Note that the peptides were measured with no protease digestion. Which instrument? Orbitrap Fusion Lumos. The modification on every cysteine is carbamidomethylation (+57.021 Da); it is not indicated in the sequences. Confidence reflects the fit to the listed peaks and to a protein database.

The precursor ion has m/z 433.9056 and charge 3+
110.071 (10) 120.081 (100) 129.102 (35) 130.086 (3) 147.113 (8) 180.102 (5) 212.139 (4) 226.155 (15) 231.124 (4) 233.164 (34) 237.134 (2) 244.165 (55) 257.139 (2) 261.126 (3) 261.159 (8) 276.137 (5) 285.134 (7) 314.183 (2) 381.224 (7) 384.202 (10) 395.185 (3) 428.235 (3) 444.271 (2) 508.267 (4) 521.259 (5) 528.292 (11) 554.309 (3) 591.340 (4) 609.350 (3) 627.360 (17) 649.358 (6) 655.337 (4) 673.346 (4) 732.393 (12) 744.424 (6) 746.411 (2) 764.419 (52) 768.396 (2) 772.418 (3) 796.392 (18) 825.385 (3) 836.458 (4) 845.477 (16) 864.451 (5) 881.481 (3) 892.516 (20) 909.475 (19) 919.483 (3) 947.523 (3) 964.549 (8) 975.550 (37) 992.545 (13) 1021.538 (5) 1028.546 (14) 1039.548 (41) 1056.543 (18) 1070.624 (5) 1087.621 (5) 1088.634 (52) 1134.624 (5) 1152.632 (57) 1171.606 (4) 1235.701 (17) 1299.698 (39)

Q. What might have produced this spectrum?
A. FLM(ox)KHVFHPK, 99%

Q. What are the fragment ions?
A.
- y1, 147.113
- y2, 244.165
- y3, 381.224
- y4, 528.292
- y5, 627.360
- y5^2, 314.183
- y6, 764.419
- y7, 892.516
- y8, 1039.548
- y9, 1152.632
- b2, 261.159
- b5, 673.346
- b6, 772.418
- b7, 919.483
- b8, 1056.543
- y1-18, 129.102
- y1-17, 130.086
- y2-18, 226.155
- y8-64, 975.550
- y9-64, 1088.634
- b5-64, 609.350
- b5-18, 655.337
- b8-64, 992.545
- a2, 233.164
- a6, 744.424
- a8, 1028.546
- parent, 1299.698
- internal HV, 237.134
- internal FH-28, 257.139
- internal LM(ox), 261.126
- internal M(ox)K, 276.137
- internal FH, 285.134
- internal HVF, 384.202
- internal HVFH, 521.259
- H immonium, 110.071
- F immonium, 120.081

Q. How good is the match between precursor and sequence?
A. The expected m/z is 433.9059, making the error -0.6 ppm.